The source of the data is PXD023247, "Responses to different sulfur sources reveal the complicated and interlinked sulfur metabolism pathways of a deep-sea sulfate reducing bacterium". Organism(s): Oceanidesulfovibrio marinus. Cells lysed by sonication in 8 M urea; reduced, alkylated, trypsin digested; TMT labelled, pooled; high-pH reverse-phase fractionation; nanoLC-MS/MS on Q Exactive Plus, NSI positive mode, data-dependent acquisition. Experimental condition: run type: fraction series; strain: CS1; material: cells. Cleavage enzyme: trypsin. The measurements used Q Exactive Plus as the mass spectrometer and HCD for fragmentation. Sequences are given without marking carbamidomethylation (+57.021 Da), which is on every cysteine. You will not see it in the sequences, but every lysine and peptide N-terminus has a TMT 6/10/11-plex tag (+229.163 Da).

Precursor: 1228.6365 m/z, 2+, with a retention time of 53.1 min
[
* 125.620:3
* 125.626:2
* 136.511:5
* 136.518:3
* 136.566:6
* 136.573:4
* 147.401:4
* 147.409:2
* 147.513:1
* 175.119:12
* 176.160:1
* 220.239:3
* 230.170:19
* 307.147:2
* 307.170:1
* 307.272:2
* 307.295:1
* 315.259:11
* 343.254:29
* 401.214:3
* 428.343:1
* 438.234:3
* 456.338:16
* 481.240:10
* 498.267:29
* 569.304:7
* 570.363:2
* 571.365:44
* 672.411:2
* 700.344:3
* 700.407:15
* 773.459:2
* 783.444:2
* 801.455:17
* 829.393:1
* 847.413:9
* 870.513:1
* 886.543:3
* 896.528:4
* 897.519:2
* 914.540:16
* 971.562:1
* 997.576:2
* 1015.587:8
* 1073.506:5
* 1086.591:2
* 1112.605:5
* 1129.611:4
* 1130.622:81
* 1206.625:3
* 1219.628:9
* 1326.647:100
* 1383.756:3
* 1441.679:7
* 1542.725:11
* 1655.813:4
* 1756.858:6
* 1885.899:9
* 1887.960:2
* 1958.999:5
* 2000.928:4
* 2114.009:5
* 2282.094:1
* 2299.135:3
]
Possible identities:
- ILDETITDPVGPEFMAPPER (0.99)
Chemical formula: C107[13C]4H175N24[15N]O35S
Monoisotopic mass: 2455.2508 Da
Precursor error: +3.1 ppm
Explained intensity: 89%
Bonds covered: 15 of 19
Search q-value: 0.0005
Protein: Aldo/keto reductase (DQK91_07495, A0A6P1ZMS0)
Residues: 309-328
Species: Oceanidesulfovibrio marinus
Assigned peaks:
- y1, 175.119
- cleaved tag, 230.170
- a1, 315.259
- b1, 343.254
- y3, 401.214
- a2, 428.343
- b2, 456.338
- y4-17, 481.240
- y4, 498.267
- y5, 569.304
- b3, 571.365
- a4, 672.411
- y6, 700.344
- b4, 700.407
- a5, 773.459
- b5-18, 783.444
- b5, 801.455
- y7, 847.413
- a6, 886.543
- b6-18, 896.528
- b6, 914.540
- b7-18, 997.576
- b7, 1015.587
- y9, 1073.506
- b8-18, 1112.605
- b8, 1130.622
- parent-18(2+), 1219.628
- y12, 1326.647
- b11, 1383.756
- y13, 1441.679
- y14, 1542.725
- y15, 1655.813
- y16, 1756.858
- y17, 1885.899
- b15, 1887.960
- b16, 1958.999
- y18, 2000.928
- y19, 2114.009